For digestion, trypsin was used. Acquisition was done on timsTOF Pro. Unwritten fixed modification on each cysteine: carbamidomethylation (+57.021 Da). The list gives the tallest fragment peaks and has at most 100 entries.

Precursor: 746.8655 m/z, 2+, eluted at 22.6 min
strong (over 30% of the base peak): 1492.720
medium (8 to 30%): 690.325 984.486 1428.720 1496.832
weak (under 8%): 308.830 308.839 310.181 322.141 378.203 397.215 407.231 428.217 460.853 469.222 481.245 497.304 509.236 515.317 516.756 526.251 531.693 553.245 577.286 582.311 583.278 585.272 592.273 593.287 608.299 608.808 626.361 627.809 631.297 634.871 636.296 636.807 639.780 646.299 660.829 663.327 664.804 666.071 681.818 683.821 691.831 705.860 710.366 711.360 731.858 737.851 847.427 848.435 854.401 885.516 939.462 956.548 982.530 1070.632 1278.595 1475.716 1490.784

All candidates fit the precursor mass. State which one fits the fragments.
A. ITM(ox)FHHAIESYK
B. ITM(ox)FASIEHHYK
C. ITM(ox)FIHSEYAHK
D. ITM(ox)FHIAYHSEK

A; ITM(ox)FHHAIESYK. Matching b and y ions: 12 for A, 6 for B, 4 for C and 6 for D.

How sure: 0.99
Assigned peaks: 310.18 = y2, 397.22 = y3, 526.25 = y4, 710.37 = y6, 847.43 = y7, 984.49 = y8, 1278.60 = y10, 690.33 = y11++, 509.24 = b4, 646.30 = b5, 854.40 = b7, 592.27 = b10++, 631.30 = y10-NH3++, 681.82 = y11-NH3++, 583.28 = b10-H2O++, 664.80 = b11-H2O++, 481.25 = a4, 737.85 = precursor-H2O++, 1492.72 = precursor